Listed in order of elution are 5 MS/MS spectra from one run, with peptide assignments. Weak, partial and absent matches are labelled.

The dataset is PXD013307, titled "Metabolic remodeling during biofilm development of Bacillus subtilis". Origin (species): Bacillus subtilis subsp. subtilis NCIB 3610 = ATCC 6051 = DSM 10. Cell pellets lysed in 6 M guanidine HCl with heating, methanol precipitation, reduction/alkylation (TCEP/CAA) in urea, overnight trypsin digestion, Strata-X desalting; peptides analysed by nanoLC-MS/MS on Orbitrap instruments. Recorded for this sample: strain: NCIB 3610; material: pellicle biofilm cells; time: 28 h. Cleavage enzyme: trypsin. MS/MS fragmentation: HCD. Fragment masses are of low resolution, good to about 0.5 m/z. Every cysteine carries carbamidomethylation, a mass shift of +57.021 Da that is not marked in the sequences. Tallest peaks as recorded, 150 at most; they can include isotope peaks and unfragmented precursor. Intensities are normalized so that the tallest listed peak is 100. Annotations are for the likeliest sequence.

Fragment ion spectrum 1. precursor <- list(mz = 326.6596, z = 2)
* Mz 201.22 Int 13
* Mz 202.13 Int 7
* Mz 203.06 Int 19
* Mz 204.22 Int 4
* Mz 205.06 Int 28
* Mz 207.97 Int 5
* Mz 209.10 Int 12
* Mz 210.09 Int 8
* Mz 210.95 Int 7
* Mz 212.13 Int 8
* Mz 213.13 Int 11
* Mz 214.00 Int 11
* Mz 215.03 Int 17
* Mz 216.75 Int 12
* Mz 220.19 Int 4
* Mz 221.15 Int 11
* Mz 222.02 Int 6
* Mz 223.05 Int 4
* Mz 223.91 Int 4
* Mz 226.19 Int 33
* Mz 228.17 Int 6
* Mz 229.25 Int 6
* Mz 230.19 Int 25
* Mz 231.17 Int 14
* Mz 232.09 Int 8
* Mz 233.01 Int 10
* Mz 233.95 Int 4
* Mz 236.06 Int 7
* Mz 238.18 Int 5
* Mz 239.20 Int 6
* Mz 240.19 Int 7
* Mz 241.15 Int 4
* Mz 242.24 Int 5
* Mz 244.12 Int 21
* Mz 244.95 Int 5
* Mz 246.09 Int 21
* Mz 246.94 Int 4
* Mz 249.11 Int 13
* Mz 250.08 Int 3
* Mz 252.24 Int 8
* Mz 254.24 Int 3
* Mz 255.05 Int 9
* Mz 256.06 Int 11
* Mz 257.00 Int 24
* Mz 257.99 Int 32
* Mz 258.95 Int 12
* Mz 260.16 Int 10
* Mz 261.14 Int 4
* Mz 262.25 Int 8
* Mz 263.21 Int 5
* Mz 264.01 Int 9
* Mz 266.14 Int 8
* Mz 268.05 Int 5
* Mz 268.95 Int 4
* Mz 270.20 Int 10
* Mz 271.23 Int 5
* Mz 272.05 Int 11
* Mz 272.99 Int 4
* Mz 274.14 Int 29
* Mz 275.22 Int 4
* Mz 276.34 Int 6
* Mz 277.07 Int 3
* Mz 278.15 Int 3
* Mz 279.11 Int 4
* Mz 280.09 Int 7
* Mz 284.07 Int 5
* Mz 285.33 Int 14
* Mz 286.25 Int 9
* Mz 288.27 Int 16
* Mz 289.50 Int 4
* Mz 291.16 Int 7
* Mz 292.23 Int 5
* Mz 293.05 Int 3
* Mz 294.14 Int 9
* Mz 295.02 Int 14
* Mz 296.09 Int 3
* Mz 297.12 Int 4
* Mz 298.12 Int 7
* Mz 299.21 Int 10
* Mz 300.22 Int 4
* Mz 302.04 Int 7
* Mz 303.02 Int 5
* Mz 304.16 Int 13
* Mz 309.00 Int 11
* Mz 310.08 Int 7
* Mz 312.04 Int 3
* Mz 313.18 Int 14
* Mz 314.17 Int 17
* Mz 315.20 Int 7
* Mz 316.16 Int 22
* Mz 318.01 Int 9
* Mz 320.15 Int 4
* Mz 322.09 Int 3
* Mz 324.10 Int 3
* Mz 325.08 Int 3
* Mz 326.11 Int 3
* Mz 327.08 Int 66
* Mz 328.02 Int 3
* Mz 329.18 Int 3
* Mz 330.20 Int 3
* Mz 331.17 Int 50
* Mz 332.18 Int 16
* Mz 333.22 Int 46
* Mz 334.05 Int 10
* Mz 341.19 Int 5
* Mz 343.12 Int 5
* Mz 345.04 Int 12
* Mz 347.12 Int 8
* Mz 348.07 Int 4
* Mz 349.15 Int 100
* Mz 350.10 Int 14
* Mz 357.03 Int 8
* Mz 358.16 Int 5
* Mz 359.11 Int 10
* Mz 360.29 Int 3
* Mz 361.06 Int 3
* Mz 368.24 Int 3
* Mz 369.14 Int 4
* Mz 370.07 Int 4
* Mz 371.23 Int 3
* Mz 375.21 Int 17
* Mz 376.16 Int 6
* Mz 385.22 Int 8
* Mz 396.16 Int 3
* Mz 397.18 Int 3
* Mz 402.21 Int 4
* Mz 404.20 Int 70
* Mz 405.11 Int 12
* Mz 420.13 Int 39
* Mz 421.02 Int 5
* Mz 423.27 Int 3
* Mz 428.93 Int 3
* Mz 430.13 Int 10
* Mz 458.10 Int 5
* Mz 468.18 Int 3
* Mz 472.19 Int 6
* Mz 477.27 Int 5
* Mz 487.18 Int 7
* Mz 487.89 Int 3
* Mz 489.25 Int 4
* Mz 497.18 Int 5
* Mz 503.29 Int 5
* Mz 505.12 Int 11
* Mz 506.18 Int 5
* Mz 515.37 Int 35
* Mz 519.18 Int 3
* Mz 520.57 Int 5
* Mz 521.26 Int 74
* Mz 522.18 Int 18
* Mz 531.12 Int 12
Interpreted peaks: no assignments
Sequence: no reliable match

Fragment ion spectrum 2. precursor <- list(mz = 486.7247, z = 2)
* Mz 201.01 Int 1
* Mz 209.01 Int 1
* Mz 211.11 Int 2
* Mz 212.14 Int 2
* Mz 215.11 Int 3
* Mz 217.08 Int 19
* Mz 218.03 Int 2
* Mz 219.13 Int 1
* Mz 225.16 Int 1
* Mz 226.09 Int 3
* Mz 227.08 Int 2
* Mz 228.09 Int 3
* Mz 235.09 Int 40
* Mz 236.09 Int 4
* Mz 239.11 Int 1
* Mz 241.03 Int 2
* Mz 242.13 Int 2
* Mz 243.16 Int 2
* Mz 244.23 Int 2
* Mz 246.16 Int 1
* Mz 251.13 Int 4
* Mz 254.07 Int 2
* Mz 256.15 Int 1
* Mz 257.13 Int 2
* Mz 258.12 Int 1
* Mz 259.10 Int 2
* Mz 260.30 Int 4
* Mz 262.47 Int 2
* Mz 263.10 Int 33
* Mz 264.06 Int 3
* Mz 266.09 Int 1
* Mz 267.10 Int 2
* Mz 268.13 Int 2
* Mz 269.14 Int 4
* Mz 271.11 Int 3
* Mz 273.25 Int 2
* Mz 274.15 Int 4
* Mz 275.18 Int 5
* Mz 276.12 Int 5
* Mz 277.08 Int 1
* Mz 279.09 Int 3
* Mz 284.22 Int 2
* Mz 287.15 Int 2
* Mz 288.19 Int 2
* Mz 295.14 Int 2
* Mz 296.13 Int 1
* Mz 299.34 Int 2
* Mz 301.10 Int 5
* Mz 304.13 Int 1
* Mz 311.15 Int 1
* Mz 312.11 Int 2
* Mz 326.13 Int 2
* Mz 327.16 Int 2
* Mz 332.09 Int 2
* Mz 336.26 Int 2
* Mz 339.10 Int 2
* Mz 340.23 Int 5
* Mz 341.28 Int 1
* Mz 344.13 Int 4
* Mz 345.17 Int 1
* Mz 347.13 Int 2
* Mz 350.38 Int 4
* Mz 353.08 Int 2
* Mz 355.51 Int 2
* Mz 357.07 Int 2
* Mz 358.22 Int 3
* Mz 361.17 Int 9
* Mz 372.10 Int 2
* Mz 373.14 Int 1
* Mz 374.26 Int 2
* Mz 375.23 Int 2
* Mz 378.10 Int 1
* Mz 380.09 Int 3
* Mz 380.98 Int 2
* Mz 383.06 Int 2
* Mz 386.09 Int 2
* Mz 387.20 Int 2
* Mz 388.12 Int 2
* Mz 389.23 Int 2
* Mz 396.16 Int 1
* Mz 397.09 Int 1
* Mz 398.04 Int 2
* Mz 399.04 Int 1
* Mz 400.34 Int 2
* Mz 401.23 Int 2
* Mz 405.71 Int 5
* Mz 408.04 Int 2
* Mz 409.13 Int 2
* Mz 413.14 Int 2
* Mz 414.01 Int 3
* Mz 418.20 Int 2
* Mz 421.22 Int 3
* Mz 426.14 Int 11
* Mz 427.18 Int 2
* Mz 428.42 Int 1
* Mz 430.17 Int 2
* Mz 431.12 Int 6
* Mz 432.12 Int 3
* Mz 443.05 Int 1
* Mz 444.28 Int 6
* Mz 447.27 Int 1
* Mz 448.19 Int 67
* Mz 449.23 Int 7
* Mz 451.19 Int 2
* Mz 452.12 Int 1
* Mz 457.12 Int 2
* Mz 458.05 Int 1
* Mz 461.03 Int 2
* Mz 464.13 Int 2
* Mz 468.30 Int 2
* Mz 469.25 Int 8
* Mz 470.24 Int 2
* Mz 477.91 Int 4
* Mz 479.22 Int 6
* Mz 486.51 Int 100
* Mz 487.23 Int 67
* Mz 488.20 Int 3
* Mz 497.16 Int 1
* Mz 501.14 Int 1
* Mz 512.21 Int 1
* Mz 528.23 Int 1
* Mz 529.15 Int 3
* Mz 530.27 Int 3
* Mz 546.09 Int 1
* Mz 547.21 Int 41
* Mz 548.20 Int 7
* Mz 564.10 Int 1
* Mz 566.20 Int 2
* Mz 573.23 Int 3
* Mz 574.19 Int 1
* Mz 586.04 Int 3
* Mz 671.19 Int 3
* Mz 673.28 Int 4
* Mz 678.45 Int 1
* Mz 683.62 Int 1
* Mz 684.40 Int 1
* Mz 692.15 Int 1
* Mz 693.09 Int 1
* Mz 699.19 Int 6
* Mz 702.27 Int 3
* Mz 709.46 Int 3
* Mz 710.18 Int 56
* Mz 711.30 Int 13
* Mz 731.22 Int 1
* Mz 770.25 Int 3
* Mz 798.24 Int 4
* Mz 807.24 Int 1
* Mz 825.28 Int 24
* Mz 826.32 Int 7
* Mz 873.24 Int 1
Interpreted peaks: 361.17 is y3 | 448.19 is y4 | 547.21 is y5 | 710.18 is y6 | 825.28 is y7 | 263.10 is b2 | 426.14 is b3 | 430.17 is y4-H2O | 431.12 is y4-NH3 | 235.09 is a2 | 427.18 is b3 13C | 449.23 is y4 13C | 548.20 is y5 13C | 711.30 is y6 13C | 826.32 is y7 13C
Sequence: FDYVSGER
ID confidence: 95%
Alternatives: none

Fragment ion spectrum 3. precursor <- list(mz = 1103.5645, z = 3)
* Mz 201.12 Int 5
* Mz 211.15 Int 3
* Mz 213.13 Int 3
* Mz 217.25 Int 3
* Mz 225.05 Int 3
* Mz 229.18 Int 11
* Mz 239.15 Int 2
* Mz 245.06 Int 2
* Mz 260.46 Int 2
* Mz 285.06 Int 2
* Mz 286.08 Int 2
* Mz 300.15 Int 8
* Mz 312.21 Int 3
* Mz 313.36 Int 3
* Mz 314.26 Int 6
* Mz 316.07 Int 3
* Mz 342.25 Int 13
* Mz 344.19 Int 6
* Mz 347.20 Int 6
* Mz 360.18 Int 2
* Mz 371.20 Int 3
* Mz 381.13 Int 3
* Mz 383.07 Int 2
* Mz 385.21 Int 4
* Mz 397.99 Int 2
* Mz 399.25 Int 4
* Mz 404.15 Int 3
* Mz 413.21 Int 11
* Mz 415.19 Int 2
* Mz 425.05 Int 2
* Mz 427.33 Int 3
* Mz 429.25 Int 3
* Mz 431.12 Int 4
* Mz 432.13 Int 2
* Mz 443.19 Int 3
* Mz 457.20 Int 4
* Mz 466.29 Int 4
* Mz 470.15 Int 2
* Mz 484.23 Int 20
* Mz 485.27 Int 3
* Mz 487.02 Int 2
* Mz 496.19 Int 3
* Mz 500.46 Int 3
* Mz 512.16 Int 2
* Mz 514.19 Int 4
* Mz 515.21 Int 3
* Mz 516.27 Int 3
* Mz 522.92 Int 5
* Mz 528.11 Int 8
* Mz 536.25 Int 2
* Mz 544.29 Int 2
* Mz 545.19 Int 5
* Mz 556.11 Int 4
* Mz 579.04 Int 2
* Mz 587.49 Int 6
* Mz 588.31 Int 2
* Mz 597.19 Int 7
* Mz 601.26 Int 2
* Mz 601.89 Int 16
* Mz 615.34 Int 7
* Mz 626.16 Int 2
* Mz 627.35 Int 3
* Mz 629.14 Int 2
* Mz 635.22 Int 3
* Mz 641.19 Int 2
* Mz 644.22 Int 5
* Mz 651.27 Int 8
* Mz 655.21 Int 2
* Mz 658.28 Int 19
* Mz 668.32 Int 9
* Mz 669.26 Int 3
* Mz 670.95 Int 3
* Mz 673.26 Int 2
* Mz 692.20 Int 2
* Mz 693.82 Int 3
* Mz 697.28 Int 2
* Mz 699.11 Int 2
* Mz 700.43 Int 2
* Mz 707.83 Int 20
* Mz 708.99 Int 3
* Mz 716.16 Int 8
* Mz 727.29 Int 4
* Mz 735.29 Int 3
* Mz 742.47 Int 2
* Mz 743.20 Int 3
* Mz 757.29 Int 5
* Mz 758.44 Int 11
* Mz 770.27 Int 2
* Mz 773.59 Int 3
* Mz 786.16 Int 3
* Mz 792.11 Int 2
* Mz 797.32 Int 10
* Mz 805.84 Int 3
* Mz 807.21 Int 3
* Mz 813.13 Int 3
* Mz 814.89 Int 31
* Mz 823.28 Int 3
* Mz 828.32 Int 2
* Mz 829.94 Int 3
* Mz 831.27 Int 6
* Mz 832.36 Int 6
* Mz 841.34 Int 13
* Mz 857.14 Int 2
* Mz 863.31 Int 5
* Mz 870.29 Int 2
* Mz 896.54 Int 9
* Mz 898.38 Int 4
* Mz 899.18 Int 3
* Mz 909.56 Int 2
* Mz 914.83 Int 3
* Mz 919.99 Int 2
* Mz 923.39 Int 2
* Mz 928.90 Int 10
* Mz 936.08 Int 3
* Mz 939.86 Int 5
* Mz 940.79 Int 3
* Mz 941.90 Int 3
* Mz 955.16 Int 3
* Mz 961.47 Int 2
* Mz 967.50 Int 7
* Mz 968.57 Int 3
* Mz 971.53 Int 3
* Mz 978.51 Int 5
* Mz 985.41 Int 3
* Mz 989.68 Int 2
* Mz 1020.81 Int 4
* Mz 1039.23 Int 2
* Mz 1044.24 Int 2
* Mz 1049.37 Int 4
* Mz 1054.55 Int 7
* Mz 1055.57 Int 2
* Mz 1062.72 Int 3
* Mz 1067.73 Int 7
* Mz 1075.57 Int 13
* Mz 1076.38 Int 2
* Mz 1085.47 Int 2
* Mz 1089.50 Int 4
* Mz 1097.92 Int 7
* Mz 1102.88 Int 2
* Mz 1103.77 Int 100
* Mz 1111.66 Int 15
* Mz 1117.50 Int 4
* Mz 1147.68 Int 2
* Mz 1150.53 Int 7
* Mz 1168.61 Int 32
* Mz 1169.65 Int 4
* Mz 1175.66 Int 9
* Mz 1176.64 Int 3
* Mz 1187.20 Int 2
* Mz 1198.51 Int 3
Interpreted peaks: no assignments
Sequence: unassigned

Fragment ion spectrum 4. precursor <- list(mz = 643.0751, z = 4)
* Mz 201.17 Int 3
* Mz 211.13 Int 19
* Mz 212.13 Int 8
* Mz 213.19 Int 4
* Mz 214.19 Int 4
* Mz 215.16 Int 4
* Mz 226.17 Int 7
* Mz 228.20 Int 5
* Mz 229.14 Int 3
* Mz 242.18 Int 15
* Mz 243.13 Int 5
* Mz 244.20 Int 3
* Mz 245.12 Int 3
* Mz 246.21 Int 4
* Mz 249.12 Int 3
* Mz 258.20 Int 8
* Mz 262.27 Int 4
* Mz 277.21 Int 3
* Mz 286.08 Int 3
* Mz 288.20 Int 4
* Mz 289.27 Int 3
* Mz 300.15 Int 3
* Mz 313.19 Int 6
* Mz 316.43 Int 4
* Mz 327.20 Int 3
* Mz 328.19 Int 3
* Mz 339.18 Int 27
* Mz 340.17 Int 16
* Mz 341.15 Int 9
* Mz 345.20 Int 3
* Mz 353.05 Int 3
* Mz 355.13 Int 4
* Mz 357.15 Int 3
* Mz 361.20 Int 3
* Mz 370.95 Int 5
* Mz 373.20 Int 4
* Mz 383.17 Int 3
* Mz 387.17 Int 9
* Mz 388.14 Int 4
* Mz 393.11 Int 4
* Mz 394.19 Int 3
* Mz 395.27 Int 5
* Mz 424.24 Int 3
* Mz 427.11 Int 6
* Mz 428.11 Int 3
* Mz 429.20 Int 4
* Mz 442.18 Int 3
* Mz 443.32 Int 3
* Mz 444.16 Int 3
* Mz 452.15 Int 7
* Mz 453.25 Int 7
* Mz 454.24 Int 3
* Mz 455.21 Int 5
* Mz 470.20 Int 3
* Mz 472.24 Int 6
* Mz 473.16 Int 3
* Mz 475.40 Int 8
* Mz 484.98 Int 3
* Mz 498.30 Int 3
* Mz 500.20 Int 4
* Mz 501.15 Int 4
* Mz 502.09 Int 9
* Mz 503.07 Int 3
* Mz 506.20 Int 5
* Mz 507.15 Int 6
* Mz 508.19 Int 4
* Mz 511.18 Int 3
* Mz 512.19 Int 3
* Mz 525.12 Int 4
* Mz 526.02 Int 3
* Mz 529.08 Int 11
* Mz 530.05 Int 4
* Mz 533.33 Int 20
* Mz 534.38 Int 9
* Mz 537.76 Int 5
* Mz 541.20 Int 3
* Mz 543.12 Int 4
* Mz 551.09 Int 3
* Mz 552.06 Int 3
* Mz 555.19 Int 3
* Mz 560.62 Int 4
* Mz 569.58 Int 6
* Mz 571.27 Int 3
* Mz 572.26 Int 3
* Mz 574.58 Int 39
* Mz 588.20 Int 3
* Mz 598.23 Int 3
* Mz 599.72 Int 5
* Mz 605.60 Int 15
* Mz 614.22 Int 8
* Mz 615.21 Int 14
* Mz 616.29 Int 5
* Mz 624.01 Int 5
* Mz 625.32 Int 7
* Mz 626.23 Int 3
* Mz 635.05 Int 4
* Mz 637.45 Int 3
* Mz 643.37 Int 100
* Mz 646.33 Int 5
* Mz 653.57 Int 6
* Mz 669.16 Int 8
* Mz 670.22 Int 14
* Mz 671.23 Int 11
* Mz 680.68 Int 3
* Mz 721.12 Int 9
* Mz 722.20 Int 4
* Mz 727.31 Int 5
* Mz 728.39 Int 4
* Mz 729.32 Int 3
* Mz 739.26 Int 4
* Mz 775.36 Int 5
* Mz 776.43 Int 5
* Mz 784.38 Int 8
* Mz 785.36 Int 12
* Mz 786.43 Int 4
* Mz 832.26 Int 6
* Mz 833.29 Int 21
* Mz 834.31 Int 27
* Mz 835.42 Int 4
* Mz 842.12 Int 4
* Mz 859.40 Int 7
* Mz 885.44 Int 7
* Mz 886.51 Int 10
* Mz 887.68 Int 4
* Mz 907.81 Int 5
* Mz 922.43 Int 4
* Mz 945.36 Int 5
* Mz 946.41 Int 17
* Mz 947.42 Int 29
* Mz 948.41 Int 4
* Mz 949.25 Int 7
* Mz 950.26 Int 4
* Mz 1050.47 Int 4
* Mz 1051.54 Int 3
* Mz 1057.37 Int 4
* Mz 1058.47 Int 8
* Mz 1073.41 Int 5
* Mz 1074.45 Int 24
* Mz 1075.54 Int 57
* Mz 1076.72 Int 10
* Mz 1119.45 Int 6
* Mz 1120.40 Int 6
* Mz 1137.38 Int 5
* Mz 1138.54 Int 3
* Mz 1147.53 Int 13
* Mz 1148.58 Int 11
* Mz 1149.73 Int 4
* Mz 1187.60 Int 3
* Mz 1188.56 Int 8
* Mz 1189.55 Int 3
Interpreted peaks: 533.33 is y5 | 646.33 is y6 | 775.36 is y7 | 922.43 is y8 | 1050.47 is y10 | 1147.53 is y11 | 574.58 is y11²⁺ | 624.01 is y12²⁺ | 859.40 is y16²⁺ | 1188.56 is y22²⁺ | 739.26 is b7 | 1137.38 is b11 | 834.31 is b8-H2O | 1119.45 is b11-H2O | 534.38 is y5 13C | 1148.58 is y11 13C
Sequence: HGVDTNDIDVAWVPGAFEIPFAAK
ID confidence: 50%
Alternatives: HGVESNDIDVAWVPGAFEIPFAAK (prob. 40%)
More than one peptide fits the precursor and some of the fragments.

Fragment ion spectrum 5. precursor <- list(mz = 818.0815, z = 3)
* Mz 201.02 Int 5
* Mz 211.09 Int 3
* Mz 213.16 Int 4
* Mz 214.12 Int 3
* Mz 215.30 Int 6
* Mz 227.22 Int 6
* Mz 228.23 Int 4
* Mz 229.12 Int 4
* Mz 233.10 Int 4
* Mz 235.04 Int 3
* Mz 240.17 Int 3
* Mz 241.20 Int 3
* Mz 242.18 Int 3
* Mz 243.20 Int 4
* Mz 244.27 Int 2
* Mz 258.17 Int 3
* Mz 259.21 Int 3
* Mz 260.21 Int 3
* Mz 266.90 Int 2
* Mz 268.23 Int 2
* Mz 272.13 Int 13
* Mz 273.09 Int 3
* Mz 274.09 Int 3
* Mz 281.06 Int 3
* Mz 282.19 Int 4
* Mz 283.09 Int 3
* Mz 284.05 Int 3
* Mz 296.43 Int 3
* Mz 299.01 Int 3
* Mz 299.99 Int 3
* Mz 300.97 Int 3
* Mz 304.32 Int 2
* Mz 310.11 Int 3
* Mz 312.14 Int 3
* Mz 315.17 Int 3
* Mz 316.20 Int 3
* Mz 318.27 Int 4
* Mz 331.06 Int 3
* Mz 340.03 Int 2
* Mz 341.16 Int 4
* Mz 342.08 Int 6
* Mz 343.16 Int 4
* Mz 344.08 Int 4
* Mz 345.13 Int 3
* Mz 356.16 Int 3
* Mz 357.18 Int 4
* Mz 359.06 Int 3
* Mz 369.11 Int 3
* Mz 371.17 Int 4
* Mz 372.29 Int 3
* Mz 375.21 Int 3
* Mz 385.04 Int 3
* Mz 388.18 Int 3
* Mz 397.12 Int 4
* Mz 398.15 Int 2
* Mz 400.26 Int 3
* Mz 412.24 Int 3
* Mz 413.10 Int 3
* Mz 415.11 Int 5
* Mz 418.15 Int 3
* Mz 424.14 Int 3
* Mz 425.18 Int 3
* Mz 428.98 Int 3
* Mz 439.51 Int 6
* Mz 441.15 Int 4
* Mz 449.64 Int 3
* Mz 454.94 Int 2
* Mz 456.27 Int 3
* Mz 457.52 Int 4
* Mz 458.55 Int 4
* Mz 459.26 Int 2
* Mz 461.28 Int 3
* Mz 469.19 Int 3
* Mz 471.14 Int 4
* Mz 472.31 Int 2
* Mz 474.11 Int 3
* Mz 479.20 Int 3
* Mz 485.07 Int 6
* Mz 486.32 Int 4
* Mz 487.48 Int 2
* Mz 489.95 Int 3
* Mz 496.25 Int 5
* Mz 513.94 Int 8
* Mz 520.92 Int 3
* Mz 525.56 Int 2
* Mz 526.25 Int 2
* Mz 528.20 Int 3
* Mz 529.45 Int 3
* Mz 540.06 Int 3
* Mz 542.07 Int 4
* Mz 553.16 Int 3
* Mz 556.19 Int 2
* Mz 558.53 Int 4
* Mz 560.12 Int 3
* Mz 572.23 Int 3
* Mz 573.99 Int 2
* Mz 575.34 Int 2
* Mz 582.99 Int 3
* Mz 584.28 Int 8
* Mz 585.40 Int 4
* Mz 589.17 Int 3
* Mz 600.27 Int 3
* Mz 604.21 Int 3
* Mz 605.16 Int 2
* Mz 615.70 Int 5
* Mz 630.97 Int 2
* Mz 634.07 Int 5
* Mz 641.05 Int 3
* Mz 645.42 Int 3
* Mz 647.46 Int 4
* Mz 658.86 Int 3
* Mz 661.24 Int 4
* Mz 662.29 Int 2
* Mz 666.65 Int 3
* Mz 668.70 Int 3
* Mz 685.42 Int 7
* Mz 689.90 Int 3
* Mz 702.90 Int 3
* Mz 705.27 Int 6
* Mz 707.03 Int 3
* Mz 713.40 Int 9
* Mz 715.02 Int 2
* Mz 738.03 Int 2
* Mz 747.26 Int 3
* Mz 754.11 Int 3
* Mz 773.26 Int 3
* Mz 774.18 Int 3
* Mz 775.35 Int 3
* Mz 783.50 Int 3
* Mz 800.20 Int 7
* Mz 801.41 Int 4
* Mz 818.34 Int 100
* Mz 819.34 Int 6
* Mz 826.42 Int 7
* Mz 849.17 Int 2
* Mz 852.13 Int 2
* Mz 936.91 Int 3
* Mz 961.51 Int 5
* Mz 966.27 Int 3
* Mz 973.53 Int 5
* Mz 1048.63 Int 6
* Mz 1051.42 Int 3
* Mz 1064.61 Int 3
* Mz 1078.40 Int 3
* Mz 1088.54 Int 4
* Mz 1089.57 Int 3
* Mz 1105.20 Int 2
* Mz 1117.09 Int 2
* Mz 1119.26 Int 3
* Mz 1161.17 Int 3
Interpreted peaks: no assignments
Sequence: no peptide assigned